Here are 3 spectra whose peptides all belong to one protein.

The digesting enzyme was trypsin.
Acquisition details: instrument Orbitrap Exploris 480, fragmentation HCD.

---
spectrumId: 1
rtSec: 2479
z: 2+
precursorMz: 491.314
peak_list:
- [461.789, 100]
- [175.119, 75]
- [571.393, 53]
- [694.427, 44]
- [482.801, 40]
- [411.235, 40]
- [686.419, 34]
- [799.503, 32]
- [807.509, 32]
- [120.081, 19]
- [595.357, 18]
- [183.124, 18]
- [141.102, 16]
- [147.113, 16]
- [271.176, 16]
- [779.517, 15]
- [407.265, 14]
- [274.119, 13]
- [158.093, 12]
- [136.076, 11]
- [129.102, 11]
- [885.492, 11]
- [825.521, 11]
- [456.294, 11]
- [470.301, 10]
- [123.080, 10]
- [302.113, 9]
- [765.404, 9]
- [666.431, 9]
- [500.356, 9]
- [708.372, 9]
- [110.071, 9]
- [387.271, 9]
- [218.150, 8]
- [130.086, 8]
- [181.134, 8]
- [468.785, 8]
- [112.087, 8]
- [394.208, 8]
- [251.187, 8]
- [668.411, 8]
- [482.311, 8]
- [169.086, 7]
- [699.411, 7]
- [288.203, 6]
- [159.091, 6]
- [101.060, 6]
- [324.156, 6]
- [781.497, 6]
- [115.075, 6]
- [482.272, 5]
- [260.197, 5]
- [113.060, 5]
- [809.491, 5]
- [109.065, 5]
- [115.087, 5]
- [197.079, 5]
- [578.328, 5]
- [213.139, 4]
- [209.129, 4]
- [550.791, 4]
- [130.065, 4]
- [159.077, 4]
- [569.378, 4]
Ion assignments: y1 = 175.119, y2 = 288.203, y3 = 387.271, y4 = 500.356, y5 = 571.393, y6 = 686.419, y7 = 799.503, b1 = 183.124, b3 = 411.235, b4 = 482.272, b5 = 595.357, b6 = 694.427, b7 = 807.509, y1-NH3 = 158.093, y2-NH3 = 271.176, y6-H2O = 668.411, y7-H2O = 781.497, b3-NH3 = 394.208, b5-NH3 = 578.328, a6 = 666.431, a7 = 779.517, p-H2O²⁺ = 482.311, p-NH3²⁺ = 482.801, imm R-NH3 = 112.087
Top candidate: [Delta:H(2)C(2)]-RLDALVLR, fairly confident

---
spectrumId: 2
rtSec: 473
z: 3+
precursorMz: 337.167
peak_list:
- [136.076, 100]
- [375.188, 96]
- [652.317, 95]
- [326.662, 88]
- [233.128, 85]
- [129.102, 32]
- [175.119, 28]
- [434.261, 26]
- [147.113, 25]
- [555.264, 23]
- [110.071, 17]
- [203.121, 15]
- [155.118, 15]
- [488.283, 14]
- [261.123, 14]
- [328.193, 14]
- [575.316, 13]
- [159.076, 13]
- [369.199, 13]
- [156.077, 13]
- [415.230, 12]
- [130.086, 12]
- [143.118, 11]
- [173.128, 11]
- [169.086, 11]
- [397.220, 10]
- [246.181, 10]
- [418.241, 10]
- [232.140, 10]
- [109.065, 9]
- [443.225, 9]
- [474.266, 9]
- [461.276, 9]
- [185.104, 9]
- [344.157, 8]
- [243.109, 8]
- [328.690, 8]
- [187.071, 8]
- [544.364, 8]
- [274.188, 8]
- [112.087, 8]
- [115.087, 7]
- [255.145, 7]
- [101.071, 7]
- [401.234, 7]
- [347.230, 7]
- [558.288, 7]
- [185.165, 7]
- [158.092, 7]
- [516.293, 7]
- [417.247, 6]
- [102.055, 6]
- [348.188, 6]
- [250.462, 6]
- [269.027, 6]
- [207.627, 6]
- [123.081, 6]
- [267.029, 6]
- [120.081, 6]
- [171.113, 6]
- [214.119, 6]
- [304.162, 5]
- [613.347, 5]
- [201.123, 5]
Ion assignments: y1 = 175.119, y2 = 232.140, y3 = 369.199, y3²⁺ = 185.104, y5 = 555.264, y6 = 652.317, y6²⁺ = 326.662, y7²⁺ = 375.188, y7³⁺ = 250.462, b2 = 261.123, y1-NH3 = 158.092, a2 = 233.128, int. GE-CO = 159.076, int. GE = 187.071, imm E = 102.055, imm H = 110.071, imm R-NH3 = 112.087, imm Y = 136.076
Top candidate: PYPPGEHGR, confident

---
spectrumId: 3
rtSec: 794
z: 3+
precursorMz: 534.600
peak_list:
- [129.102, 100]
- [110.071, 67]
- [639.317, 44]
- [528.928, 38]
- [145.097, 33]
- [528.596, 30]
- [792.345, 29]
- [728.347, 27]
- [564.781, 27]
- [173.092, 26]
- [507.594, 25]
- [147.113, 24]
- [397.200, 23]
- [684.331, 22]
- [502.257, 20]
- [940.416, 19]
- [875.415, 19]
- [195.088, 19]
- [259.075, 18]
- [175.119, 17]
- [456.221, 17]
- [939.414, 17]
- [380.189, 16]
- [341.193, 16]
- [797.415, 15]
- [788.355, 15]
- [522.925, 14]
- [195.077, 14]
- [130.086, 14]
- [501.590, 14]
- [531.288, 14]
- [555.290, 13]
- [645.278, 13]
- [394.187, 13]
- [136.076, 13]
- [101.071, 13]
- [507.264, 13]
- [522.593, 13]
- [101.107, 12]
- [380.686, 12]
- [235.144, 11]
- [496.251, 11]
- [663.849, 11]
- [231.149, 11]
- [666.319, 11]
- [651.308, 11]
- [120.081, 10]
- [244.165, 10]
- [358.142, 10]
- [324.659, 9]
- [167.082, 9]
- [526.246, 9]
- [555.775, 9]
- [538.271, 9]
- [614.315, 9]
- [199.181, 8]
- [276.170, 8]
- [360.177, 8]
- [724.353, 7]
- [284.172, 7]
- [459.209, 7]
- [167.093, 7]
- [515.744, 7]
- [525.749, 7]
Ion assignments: y1 = 147.113, y2 = 284.172, y3 = 341.193, y4 = 456.221, y5 = 555.290, y6 = 684.331, y7 = 797.415, y9²⁺ = 496.251, y10²⁺ = 564.781, y11²⁺ = 614.315, y12²⁺ = 663.849, b13²⁺ = 728.347, y1-H2O = 129.102, y1-NH3 = 130.086, y6-H2O = 666.319, y10-H2O²⁺ = 555.775, b2-NH3 = 259.075, b3-NH3 = 358.142, b7-NH3 = 788.355, b7-H2O²⁺ = 394.187, b9-NH3²⁺ = 515.744, a1 = 101.071, p-H2O³⁺ = 528.596, p-NH3³⁺ = 528.928, int. HG-CO = 167.093, int. HG = 195.088, imm K = 101.107, imm H = 110.071
Top candidate: QM[Oxidation]VVHGHIEVN[Deamidated]GHK, confident

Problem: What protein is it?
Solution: Small ribosomal subunit protein uS4 (rpsD, A0A2A2UBY9, Streptomyces albidoflavus).

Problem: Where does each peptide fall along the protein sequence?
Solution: PYPPGEHGR (31-39), RLDALVLR (93-100), QMVVHGHIEVNGHK (112-125).

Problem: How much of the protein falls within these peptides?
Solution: Coverage: 31 of 204 residues, 15%.